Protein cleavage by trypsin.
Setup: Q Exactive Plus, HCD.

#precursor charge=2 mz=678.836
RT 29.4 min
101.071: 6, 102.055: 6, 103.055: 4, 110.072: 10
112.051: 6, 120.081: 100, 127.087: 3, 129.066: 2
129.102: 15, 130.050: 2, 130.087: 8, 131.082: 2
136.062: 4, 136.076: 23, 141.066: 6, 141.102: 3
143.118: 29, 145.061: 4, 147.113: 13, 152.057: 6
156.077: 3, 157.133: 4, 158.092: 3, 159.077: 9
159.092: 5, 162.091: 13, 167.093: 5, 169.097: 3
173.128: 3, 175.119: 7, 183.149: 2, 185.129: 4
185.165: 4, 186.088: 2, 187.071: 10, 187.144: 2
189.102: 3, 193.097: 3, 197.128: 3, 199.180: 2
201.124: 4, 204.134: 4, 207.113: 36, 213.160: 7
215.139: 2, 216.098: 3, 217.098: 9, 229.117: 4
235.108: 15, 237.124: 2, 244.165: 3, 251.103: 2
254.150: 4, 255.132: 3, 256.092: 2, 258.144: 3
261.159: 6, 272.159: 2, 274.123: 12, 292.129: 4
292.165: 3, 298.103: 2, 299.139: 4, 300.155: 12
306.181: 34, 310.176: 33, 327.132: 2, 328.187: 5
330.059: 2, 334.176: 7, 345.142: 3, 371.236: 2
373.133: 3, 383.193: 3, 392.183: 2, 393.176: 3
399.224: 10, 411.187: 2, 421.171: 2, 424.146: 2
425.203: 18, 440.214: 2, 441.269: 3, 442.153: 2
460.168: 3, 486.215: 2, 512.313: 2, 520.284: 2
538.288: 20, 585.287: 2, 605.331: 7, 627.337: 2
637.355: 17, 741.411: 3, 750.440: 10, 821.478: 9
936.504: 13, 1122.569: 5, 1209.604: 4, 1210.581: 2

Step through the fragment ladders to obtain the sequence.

The neutral mass is 1355.657 Da for the 2+ precursor at m/z 678.836.

Take water plus a proton (19.018) as the start and read the y series from the C-terminus:
y1 147.113: +128.095 = K
y2 310.176: +163.063 = Y
y3 425.203: +115.027 = D
y4 538.288: +113.085 = L/I
y5 637.355: +99.067 = V
y6 750.440: +113.085 = L/I
y7 821.478: +71.038 = A
y8 936.504: +115.026 = D
y ion 1122.569: +186.065 = possibly W, or A + D, or E + G (order not shown)
y ion 1209.604: +87.035 = S
Step from the final y ion to the whole peptide (MH+): 147.06 = F

Reading the b ions from the N-terminus, with a proton (1.007) as the start:
b2 235.108: +234.101 = possibly A + Y, or F + S, or H + P (order not shown)
b3 292.129: +57.021 = G
b4 421.171: +129.042 = E

The peptide that matches is FSGEDAIVIDYK, with a calculated mass of 1355.661 Da. These steps cannot tell L from I.

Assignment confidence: confident
Marked peaks: immonium E 102.055 | immonium F 120.081 | y1-H2O 129.102 | y1-NH3 130.087 | immonium Y 136.076 | internal-SG 145.061 | y1 147.113 | internal-AI-CO 157.133 | internal-GE-CO 159.077 | internal-AI 185.129 | internal-IV-CO 185.165 | internal-GE 187.071 | internal-ID-CO 201.124 | a2 207.113 | internal-IV 213.160 | b2-H2O 217.098 | internal-ID 229.117 | b2 235.108 | b3 292.129 | y2-H2O 292.165 | internal-DAI 300.155 | y2 310.176 | internal-VID 328.187 | internal-GEDA 373.133 | internal-IDY 392.183 | a4 393.176 | internal-DAIV 399.224 | b4 421.171 | y3 425.203 | internal-IVID 441.269 | y4 538.288 | y5 637.355 | y6 750.440 | y7 821.478 | y8 936.504 | y10 1122.569 | y11 1209.604